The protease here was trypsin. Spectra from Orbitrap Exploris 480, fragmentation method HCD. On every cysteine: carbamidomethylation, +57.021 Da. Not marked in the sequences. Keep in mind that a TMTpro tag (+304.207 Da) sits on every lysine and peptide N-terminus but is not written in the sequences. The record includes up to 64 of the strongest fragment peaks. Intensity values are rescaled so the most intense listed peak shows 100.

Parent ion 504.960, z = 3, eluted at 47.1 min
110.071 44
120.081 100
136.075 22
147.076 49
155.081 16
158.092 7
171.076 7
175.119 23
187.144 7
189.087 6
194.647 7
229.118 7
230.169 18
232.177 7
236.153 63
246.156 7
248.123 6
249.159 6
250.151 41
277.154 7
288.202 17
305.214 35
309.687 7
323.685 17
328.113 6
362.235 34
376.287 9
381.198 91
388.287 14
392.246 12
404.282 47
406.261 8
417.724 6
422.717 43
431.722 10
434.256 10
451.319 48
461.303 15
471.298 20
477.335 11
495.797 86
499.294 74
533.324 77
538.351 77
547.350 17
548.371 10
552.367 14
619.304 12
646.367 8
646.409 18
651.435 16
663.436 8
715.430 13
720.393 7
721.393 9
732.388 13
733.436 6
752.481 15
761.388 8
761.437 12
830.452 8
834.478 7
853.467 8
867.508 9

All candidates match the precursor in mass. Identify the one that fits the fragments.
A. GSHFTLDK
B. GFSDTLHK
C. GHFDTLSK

GHFDTLSK, candidate C.

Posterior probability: 99%
Matched peaks: Imm-F = 120.081, b4(2+) = 381.198, y2 = 538.351, b2 = 499.294, y1 = 451.319, Imm-H = 110.071, b5-H2O(2+) = 422.717, b2(2+) = 250.151, cleaved tag = 305.214, b1 = 362.235, a2 = 471.298, b3(2+) = 323.685, y3 = 651.435, y4 = 752.481, y5(2+) = 434.256, b5(2+) = 431.722, y5 = 867.508, b3 = 646.367, b4 = 761.388